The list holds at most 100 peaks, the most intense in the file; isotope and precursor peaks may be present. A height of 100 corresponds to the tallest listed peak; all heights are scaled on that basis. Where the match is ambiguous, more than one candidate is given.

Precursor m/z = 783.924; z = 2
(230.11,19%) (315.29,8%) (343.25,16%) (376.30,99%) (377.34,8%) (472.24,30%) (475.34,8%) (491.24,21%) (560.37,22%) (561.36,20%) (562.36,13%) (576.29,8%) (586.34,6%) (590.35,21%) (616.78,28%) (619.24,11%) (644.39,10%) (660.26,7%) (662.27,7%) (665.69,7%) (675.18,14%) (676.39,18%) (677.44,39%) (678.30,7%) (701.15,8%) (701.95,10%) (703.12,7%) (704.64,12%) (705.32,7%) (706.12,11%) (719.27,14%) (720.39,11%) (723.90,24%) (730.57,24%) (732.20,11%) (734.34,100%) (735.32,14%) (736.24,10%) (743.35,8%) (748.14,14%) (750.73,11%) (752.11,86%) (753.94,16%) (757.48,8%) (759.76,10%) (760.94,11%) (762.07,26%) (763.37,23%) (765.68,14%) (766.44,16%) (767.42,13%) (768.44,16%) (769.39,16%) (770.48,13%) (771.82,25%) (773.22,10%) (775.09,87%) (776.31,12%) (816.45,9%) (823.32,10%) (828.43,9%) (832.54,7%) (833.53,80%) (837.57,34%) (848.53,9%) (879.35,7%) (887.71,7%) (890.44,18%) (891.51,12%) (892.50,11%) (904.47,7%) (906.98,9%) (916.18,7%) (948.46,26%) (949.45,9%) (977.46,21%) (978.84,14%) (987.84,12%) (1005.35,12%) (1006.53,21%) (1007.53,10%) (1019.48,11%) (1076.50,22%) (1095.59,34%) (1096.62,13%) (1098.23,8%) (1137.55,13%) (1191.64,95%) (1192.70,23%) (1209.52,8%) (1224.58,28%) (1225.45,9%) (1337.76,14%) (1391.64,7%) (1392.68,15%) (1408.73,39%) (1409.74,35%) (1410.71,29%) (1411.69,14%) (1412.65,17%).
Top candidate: (+229.16)-IEFDNEVDK(+229.16) - firm, 99%
Modified residues: a TMT 6/10/11-plex tag on the N-terminus and a TMT 6/10/11-plex tag on K9
Formula: C64[13C]8H113N13[15N]2O23
Calculated monoisotopic mass: 1565.8343 Da
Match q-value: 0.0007
Protein match: Receptor-type tyrosine-protein phosphatase C (PTPRC, P08575)
Organism: Homo sapiens
Measured neutral mass: 1565.833 Da
Order not shown by the fragments: none
Assignments:
m/z 376.30: y1
m/z 491.24: y2
m/z 590.35: y3
m/z 719.27: y4
m/z 833.53: y5
m/z 948.46: y6
m/z 1095.59: y7
m/z 1224.58: y8
m/z 343.25: b1
m/z 472.24: b2
m/z 619.24: b3
m/z 734.34: b4
m/z 848.53: b5
m/z 977.46: b6
m/z 1076.50: b7
m/z 1191.64: b8
m/z 816.45: y5-NH3
m/z 315.29: a1
m/z 775.09: p-H2O++
m/z 377.34: y1 isotope
m/z 735.32: b4 isotope
m/z 949.45: y6 isotope
m/z 1096.62: y7 isotope
m/z 1192.70: b8 isotope
m/z 1225.45: y8 isotope

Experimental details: Organism: Homo sapiens. The sample: material: bronchoalveolar lavage fluid supernatant; mixed groups: active TB pretreatment and end of treatment in one TMT set; extract: albumin and IgG depleted, C18 StageTip fractionated peptides; fraction: fraction 3. Proteolysis: trypsin. The instrument in this experiment was Orbitrap Fusion Lumos; ions were fragmented by CID. The fragment scans are low resolution (about ±0.5 m/z).